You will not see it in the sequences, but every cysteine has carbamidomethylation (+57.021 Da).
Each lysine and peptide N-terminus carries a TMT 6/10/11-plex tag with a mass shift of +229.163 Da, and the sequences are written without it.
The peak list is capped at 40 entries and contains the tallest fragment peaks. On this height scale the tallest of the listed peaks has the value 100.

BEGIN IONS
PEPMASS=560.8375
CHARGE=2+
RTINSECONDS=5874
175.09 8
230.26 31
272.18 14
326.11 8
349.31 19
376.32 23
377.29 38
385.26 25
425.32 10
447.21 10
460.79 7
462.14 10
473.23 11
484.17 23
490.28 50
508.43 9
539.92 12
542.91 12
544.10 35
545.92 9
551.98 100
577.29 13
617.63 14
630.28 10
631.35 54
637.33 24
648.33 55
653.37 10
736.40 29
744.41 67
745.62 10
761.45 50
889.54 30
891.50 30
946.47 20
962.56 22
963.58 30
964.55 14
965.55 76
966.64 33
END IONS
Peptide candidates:
- FLSALQGR (secure)
PTMs: only the fixed ones; Formula: C48[13C]4H86N13[15N]O13; Explained intensity: 53%; Bond coverage: 7 of 7; Protein: tryptophan--tRNA ligase (PAPYR_5765, A0ABQ8UH60); Organism: Paratrimastix pyriformis; Measured neutral mass: 1119.660 Da
Peak identities: y1 at 175.09, a1 at 349.31, b1 at 377.29, y4 at 473.23, b2 at 490.28, y5 at 544.10, precursor-H2O++ at 551.98, b3 at 577.29, b4-H2O at 630.28, y6 at 631.35, b4 at 648.33, y7 at 744.41, b5 at 761.45, b6 at 889.54, b7 at 946.47

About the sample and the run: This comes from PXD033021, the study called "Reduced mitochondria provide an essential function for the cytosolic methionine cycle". This sample is of Paratrimastix pyriformis origin. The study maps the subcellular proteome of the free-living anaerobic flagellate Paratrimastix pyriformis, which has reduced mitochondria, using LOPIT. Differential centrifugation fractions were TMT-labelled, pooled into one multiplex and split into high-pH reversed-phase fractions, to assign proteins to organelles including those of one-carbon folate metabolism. Conditions of this sample: material: cells; tmt channels: differential centrifugation subcellular fractions (LOPIT). The proteins were cleaved with trypsin. MS2 spectra: CID, acquired on Orbitrap Fusion. Fragment m/z values are accurate only to about 0.5.